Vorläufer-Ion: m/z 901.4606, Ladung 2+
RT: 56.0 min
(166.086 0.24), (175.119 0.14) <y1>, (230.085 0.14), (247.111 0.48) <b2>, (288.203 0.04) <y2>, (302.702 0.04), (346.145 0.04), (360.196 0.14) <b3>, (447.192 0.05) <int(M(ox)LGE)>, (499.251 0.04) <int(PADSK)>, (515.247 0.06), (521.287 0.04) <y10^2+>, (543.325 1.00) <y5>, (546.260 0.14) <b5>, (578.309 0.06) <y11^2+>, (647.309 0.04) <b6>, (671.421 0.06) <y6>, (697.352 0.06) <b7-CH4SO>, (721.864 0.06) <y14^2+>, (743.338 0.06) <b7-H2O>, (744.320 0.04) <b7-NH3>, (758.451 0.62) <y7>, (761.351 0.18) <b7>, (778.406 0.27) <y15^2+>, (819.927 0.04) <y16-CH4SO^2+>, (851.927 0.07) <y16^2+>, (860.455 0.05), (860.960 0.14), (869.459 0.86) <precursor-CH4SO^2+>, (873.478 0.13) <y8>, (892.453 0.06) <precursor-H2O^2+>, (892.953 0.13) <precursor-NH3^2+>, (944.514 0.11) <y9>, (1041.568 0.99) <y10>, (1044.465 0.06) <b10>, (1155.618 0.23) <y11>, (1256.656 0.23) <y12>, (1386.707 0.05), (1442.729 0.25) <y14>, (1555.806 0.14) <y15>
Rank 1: VM(ox)LGETNPADSKPGTIR, 0.99
Modifications: oxidation on M2
Calculated mass: 1800.9040 Da
Error: +1.5 ppm
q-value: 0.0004
Measured neutral mass: 1800.907 Da

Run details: The biological material was derived from Homo sapiens. Immunoprecipitation-mass spectrometry was used to identify proteins that interact with the dynein light intermediate chain LIC1 (DYNC1LI1) in non-small-cell lung cancer cell lines. V5-tagged LIC1 was pulled down from HCC827 and NCI-H1975 cells and compared with IgG control pull-downs. Recorded for this sample: strain: HCC827; material: cell lysate immunoprecipitate; extract: anti-V5 immunoprecipitation, in-gel digest. The digest was prepared with trypsin. Peptides were fragmented with HCD.